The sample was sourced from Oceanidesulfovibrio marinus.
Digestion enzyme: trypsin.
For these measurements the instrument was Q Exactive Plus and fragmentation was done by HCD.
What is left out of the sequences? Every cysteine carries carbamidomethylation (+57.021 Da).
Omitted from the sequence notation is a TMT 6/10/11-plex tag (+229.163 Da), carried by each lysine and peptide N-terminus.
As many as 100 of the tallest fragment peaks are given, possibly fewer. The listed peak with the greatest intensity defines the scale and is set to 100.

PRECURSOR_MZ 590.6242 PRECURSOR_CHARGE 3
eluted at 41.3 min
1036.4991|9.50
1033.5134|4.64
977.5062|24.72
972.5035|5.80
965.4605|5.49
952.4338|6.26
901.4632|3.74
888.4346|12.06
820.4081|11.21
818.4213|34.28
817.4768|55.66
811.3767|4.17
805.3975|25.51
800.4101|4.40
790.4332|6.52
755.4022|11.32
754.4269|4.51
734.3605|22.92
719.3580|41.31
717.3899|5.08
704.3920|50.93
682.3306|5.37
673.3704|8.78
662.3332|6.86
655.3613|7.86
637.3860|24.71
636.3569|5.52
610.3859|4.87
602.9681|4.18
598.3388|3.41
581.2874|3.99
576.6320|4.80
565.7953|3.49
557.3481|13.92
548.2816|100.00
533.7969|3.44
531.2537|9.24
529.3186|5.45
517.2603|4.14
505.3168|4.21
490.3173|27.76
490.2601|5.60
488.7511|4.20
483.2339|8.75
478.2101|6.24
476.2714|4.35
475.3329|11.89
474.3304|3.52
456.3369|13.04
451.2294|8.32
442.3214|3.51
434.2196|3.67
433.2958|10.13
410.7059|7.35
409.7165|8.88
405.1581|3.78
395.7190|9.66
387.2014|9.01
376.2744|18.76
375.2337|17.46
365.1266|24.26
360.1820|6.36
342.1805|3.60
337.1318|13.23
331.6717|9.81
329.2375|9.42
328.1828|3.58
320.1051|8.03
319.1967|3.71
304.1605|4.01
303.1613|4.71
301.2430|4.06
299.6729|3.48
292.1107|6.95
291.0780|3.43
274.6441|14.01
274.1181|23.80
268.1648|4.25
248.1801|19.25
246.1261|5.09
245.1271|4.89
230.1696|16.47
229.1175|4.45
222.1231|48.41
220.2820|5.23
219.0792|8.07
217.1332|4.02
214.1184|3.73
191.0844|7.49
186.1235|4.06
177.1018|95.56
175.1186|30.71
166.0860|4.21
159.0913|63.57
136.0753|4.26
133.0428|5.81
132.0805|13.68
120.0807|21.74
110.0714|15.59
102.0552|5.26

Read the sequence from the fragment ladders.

From precursor m/z 590.6242 and charge 3+, the neutral mass comes to 1768.851 Da.

y ions: C-terminus first, starting mass water plus a proton (19.018):
y1 175.1186: +156.1008 = R
y2 304.1605: +129.0419 = E
y3 451.2294: +147.0689 = F
y4 548.2816: +97.0522 = P
y5 734.3605: +186.0789 = W
y6 805.3975: +71.0370 = A
y7 952.4338: +147.0363 = M(+15.99)
From: last y ion; to: whole peptide (MH+); difference: 817.42 = a stretch of undetermined residues

b-ion ladder, read starting at the N-terminus, from a single proton (1.007):
b1 329.2375: +328.2302 = V with the terminal +229.16
b2 476.2714: +147.0339 = M(+15.99)
b(n) 662.3332: +186.0618 = possibly W, or A + D, or E + G (order not shown)
b(n) 719.3580: +57.0248 = G
b(n) 818.4213: +99.0633 = V
b(n) 965.4605: +147.0392 = M(+15.99)
b(n) 1036.4991: +71.0386 = A

These singly charged ions give only part of the sequence: VM(+15.99)<gap 186.0618>GVM(+15.99)AWPFER.

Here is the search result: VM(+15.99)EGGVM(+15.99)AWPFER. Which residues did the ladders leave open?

- EG: calculated 186.064, observed 186.0618
Calculated mass 1768.848 Da; observed 1768.851 Da.

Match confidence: 99%
Assignments: 102.06 is immonium E | 120.08 is immonium F | 159.09 is immonium W | 175.12 is y1 | 214.12 is int(GGV) | 230.17 is whole tag | 274.64 is y4(2+) | 301.24 is a1 | 304.16 is y2 | 329.24 is b1 | 405.16 is int(M(+15.99)AW) | 451.23 is y3 | 476.27 is b2 | 531.25 is y4-17 | 548.28 is y4 | 598.34 is b4-64 | 655.36 is b5-64 | 662.33 is b4 | 719.36 is b5 | 734.36 is y5 | 754.43 is b6-64 | 790.43 is a6 | 800.41 is b6-18 | 805.40 is y6 | 818.42 is b6 | 888.43 is y7-64 | 901.46 is b7-64 | 952.43 is y7 | 965.46 is b7 | 972.50 is b8-64 | 1036.50 is b8
Likely interfering peptide: DAISGM(+15.99)VGGVFGGK, charge 3, m/z 590.33; its peaks: 376.27 is y1 | 433.30 is y2 | 490.32 is y3 | 529.32 is b3 | 637.39 is y4 | 673.37 is b5 | 820.41 is b6 | 1033.51 is b9